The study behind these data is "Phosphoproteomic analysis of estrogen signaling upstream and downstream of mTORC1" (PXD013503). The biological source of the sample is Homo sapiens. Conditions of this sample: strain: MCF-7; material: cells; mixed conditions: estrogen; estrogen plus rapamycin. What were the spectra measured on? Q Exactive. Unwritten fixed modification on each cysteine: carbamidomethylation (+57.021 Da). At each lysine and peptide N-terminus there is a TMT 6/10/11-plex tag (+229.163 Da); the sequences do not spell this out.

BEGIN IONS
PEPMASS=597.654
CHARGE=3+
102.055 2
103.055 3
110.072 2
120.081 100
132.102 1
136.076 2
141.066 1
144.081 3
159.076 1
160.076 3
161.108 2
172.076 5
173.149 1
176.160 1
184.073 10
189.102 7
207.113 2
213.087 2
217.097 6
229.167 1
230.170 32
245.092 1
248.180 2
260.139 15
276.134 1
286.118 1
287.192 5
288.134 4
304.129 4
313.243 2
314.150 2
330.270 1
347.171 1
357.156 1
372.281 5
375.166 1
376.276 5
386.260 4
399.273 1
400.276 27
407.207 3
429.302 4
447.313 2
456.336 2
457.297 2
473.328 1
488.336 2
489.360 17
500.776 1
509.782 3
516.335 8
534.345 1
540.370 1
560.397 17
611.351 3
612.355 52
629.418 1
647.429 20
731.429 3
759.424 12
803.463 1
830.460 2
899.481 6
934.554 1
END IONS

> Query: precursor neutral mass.
Subtract 1.00728 from the m/z and multiply the result by 3: 1789.940 Da.

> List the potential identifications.
GLPDFAS[+79.9663]FSAKL (strong, 95%)

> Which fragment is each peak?
ion	m/z
imm F	120.081
b4	612.355
intact tag	230.170
b2	400.276
y4	647.429
y3	560.397
y2	489.360
b5	759.424
int SAK	516.335
b7-H3PO4	899.481
a2	372.281
b1	287.192
int AK	429.302
a5	731.429
b6	830.460
int PD	213.087
y1	132.102
int SA-H2O	141.066
y4-H2O	629.418
y7-H3PO4	934.554
int SA	159.076

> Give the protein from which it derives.
Peroxisomal 2,4-dienoyl-CoA reductase [(3E)-enoyl-CoA-producing] (DECR2, Q9NUI1), residues 281 to 292.

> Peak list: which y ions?
y1, y2, y3 and y4.

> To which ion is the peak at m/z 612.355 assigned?
The peak at m/z 612.355 is assigned to b4, which represents the first 4 residues (GLPD), charge 1+.